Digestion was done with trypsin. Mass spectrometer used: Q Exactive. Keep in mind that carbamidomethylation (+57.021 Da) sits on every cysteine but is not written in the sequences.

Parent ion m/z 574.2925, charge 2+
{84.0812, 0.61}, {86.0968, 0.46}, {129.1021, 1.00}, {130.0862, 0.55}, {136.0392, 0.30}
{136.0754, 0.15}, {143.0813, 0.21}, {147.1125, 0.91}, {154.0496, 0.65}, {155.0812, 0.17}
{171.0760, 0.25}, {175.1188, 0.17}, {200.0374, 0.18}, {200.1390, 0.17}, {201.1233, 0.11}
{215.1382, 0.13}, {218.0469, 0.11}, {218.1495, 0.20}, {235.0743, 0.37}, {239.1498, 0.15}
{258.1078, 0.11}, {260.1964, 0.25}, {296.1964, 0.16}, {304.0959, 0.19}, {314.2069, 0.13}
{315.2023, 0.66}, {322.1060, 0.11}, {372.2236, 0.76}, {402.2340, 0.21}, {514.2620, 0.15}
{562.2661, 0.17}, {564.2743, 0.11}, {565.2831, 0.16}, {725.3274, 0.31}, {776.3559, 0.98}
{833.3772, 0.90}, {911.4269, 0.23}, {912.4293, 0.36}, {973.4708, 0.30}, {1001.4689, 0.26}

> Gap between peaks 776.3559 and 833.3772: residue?
Taking the difference yields 57.0213, in agreement with glycine (G), residue mass 57.0215.

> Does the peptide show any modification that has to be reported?
No, nothing to report.

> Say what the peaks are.
y1-H2O 129.1021, b6 776.3559, y1 147.1125, b7 833.3772, y4 372.2236, y3 315.2023, imm. K-NH3 84.0812, y1-NH3 130.0862, a9 973.4708, b9 1001.4689, y2 218.1495, int. GP 155.0812, y2-H2O 200.1390, precursor-H2O(2+) 565.2831, b4 514.2620, b2-NH3 239.1498, y2-NH3 201.1233

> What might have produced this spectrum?
VREEFDGPAK (prob. 0.99)

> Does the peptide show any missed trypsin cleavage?
Count: 1. Location: after R2.

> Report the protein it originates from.
Splicing factor, proline- and glutamine-rich (sfpq, A0A8M1PEX4), residues 625 to 634.